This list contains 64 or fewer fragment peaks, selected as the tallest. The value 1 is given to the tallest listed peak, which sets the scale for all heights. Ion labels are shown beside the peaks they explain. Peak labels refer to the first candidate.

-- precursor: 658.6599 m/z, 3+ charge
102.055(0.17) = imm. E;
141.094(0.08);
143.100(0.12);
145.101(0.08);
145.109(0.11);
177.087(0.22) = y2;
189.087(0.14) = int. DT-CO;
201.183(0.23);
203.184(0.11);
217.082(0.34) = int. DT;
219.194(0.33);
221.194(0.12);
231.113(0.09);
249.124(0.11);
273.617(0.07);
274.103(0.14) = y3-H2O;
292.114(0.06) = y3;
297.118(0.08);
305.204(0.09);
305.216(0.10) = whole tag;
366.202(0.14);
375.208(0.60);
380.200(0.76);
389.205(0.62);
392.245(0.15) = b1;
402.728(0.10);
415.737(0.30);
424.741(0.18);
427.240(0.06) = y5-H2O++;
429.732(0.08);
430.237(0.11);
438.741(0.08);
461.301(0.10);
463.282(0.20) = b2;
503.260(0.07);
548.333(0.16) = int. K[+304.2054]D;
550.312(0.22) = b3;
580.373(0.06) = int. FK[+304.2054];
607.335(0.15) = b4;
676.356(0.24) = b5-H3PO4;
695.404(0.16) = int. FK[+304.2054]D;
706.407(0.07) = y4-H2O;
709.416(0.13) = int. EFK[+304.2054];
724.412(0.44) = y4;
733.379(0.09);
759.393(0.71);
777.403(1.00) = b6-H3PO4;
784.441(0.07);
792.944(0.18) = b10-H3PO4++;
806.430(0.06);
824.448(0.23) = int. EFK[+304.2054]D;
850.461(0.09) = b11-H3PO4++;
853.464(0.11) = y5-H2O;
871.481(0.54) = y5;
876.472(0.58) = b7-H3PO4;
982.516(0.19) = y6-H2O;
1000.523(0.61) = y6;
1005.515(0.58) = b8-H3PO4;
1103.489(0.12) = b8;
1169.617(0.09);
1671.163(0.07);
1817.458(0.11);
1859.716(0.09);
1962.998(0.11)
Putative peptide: [+304.2054]-SASGS[+79.9663]TVEFK[+304.2054]DTG
Certainty: more likely than not
Runners-up: [+304.2054]-SASGST[+79.9663]VEFK[+304.2054]DTG (less likely)
Observed mass: 1972.958 Da

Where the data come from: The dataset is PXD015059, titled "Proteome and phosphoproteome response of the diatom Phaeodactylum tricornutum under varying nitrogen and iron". Organism(s): Phaeodactylum tricornutum. Sample details: material: cells; fraction: fraction 2. The instrument used was LTQ Orbitrap Velos.